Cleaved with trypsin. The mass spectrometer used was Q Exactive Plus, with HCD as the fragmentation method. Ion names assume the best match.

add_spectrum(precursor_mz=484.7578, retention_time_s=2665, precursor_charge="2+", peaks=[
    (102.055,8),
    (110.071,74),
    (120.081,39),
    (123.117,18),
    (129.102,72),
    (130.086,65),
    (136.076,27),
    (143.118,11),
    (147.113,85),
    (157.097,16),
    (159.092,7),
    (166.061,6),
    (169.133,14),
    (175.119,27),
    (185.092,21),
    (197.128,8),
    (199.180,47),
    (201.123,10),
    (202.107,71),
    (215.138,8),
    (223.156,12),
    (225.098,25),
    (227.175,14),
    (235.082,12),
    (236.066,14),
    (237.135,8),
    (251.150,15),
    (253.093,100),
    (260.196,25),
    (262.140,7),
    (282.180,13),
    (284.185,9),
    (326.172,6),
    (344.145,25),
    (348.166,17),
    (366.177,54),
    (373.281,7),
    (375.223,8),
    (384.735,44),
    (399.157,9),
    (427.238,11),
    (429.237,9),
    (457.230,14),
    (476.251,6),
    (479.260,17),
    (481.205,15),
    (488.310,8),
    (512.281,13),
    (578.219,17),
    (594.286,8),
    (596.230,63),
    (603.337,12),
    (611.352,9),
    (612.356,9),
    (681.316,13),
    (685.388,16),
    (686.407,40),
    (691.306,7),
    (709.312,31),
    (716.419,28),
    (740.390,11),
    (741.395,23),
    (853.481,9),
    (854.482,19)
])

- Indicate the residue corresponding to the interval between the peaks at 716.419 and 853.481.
  The spacing comes out at 137.062. That corresponds to histidine (H), residue mass 137.059.

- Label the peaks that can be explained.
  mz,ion
147.113,y1+
260.196,y2+
373.281,y3+
488.310,y4+
603.337,y5+
716.419,y6+
853.481,y7+
427.238,y7++
253.093,b2+
366.177,b3+
481.205,b4+
596.230,b5+
709.312,b6+
129.102,y1-H2O+
130.086,y1-NH3+
235.082,b2-H2O+
348.166,b3-H2O+
578.219,b5-H2O+
691.306,b6-H2O+
225.098,a2+
681.316,a6+
199.180,internal II-CO
223.156,internal HI-CO
227.175,internal II
251.150,internal HI
344.145,internal IN[Deamidated]D
457.230,internal IN[Deamidated]DI
110.071,H immonium

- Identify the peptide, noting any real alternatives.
  * DHIN[Deamidated]DIIK, 0.99

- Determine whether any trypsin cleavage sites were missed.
  Count: 0.

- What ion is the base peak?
  Assignment for m/z 253.093: b2+, i.e. the first 2 residues (DH), charge 1+.

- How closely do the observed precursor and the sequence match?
  Calculated m/z 484.7560 implies an error of +3.7 ppm.